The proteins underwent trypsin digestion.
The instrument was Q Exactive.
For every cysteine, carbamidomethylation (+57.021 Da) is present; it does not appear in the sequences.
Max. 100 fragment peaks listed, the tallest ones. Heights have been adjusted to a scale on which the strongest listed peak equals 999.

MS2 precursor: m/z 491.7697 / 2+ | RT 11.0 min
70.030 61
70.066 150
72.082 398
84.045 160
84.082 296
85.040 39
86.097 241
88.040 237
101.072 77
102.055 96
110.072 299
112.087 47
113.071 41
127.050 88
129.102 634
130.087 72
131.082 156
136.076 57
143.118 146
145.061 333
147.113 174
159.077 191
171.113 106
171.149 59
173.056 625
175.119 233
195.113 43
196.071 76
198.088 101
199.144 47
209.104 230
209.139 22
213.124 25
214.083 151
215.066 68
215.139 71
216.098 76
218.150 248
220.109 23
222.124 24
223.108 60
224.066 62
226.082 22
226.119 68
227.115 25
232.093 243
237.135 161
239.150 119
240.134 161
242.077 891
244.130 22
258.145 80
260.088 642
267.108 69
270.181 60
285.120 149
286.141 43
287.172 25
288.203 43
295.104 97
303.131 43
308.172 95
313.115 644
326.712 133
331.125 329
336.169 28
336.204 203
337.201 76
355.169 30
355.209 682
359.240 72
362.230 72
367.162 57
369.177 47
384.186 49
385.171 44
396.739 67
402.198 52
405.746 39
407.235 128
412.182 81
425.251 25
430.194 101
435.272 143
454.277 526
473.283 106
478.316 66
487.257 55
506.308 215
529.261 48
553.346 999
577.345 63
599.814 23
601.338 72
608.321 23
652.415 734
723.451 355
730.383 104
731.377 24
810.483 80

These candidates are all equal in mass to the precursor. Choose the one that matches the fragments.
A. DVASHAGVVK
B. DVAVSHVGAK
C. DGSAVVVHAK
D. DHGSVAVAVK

Best fit: C

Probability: 0.99
Fragment annotation: {"72.08": "immonium V", "84.08": "immonium K-NH3", "88.04": "a_1", "110.07": "immonium H", "129.10": "y_1-H2O", "130.09": "y_1-NH3", "131.08": "internal SA-CO", "143.12": "internal AV-CO", "145.06": "a_2", "147.11": "y_1", "159.08": "internal SA", "171.11": "internal AV", "171.15": "internal VV-CO", "173.06": "b_2", "198.09": "internal GSA-H2O", "199.14": "internal VV", "209.10": "internal HA", "209.14": "internal VH-CO", "216.10": "internal GSA", "218.15": "y_2", "232.09": "a_3", "237.14": "internal VH", "240.13": "internal SAV-H2O", "242.08": "b_3-H2O", "258.15": "internal SAV", "260.09": "b_3", "270.18": "internal AVV", "303.13": "a_4", "308.17": "internal VHA", "313.12": "b_4-H2O", "326.71": "y_6^2", "331.13": "b_4", "336.20": "internal VVH", "337.20": "y_3-H2O", "355.21": "y_3", "362.23": "y_7^2", "396.74": "y_8-H2O^2", "402.20": "a_5", "405.75": "y_8^2", "412.18": "b_5-H2O", "425.25": "y_9-H2O^2", "430.19": "b_5", "435.27": "internal VVVH", "454.28": "y_4", "529.26": "b_6", "553.35": "y_5", "652.42": "y_6", "723.45": "y_7", "810.48": "y_8"}